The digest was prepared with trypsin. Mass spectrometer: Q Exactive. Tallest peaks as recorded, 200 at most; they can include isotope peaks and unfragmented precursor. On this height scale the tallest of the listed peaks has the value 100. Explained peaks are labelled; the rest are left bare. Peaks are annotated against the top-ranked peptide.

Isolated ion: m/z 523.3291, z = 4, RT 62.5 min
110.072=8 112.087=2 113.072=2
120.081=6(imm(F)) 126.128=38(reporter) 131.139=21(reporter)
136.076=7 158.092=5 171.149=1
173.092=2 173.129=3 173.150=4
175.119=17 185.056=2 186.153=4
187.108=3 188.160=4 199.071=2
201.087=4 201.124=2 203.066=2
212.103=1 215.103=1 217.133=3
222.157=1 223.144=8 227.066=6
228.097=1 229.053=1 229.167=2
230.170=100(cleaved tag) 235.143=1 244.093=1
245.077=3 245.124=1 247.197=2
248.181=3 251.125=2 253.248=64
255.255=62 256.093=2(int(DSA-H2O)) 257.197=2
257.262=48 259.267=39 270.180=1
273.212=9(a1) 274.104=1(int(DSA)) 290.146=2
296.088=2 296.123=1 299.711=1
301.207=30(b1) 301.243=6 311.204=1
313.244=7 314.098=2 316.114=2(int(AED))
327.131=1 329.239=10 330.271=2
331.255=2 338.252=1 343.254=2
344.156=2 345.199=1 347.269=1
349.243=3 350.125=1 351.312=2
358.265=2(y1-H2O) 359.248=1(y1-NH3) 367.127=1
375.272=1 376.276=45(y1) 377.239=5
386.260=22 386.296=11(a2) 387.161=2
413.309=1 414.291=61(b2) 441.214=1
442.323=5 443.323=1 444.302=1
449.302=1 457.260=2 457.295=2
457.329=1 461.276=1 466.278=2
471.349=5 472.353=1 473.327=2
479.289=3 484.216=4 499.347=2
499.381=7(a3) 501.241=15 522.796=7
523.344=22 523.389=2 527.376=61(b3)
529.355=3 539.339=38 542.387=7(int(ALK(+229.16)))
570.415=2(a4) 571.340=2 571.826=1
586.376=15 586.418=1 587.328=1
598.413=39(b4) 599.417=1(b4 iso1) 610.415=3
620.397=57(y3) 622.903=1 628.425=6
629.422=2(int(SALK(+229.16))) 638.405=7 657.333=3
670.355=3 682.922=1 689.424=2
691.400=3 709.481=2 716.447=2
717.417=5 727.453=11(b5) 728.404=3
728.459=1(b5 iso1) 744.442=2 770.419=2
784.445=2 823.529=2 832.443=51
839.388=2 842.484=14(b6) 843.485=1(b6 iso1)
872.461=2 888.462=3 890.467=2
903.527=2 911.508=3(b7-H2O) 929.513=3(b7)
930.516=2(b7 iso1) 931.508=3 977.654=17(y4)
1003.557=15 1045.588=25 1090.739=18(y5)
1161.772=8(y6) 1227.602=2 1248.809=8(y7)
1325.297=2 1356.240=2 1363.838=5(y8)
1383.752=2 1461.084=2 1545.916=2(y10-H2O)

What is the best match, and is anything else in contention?
(+229.16)-ALLAEDSALK(+229.16)PFK(+229.16)
Estimated probability: 99%

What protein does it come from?
Uncharacterized protein (KIW84_011557, A0A9D4VVM5, Pisum sativum), residues 42 to 54 (not unique: other genes encoding it, 1).

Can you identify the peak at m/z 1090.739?
m/z 1090.739 is identified as y5, representing the last 5 residues (LKPFK), charge 1+.

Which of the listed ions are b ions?
b1, b2, b3, b4, b5, b6 and b7.

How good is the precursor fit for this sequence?
The mass error is +5.6 ppm, as the calculated m/z is 523.3262.